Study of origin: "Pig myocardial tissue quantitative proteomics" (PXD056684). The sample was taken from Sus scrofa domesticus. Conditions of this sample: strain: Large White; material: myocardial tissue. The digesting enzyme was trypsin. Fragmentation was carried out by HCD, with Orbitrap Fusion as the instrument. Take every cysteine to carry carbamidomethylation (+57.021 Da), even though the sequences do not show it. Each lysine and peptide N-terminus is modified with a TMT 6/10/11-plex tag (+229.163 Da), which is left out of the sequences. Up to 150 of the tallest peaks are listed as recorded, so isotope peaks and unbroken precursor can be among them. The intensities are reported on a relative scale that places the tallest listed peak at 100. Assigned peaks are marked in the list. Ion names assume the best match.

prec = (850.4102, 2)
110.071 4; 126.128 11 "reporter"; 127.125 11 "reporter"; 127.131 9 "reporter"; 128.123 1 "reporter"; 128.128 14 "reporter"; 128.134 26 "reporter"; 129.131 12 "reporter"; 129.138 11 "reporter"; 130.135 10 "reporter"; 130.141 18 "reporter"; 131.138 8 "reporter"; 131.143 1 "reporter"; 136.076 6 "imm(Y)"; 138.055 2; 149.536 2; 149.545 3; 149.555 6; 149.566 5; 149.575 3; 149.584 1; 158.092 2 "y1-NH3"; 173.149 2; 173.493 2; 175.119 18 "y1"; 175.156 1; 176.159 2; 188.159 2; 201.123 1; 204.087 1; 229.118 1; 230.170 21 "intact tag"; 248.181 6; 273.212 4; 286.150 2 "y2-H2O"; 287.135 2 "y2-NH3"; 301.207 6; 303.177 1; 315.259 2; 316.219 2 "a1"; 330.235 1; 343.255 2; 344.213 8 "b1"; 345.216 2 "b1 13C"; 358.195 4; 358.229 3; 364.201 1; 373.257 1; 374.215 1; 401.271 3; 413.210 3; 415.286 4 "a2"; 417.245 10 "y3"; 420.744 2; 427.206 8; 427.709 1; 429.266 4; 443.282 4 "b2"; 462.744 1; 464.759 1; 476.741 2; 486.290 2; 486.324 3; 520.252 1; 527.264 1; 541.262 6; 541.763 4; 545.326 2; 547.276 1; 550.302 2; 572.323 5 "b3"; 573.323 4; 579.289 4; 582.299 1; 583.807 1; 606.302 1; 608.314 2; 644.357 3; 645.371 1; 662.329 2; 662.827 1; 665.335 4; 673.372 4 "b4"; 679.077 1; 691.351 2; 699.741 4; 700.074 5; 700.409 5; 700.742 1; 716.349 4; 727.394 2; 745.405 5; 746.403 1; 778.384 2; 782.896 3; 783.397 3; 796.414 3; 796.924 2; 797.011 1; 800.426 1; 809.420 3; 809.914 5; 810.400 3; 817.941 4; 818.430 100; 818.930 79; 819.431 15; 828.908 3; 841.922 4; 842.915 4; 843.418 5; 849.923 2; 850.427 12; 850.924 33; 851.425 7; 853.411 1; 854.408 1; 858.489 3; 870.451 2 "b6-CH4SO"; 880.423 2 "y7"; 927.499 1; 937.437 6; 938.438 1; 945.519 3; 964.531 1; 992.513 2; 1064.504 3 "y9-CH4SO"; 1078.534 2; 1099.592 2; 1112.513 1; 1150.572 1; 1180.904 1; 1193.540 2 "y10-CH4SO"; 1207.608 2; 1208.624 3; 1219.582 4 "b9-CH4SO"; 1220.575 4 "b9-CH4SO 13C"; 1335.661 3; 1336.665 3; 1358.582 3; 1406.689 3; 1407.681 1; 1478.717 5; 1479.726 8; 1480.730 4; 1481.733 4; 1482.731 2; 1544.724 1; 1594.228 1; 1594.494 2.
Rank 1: NVETM[Oxidation]NYADIER [99%]
Elemental formula: C68[13C]4H115N18[15N]O26S; Calculated mass: 1698.8086 Da; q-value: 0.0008; Order not fixed by the main ion series: N6-D9, I10-E11
Looks chimeric with: AGAGSATLSM[Oxidation]AYAGAR (2+, m/z 850.43): y3 303.18, b2 358.23, y4 374.22, b3 429.27, b4 486.29, b5 573.32, y6 608.31, b6 644.36, b7 745.41, b8 858.49, b9 945.52